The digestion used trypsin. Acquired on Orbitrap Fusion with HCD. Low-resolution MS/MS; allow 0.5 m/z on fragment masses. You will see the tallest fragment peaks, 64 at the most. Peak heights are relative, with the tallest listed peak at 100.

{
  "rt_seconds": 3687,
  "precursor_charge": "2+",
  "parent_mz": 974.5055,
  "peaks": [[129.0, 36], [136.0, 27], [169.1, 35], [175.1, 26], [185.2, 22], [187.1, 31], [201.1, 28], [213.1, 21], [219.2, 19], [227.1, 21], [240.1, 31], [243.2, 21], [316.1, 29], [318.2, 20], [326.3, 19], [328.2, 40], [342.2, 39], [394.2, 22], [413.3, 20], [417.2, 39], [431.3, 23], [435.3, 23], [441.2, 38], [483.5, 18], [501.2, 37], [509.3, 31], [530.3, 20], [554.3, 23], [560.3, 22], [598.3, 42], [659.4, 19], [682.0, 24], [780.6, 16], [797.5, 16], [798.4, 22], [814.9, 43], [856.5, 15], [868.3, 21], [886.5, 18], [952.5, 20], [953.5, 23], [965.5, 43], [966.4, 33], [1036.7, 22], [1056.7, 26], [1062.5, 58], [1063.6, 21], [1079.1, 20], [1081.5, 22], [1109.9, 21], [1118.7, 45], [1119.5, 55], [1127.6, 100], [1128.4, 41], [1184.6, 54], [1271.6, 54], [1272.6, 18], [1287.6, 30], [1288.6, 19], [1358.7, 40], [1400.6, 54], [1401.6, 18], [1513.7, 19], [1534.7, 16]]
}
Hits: no confident match
Neutral mass: 1946.996 Da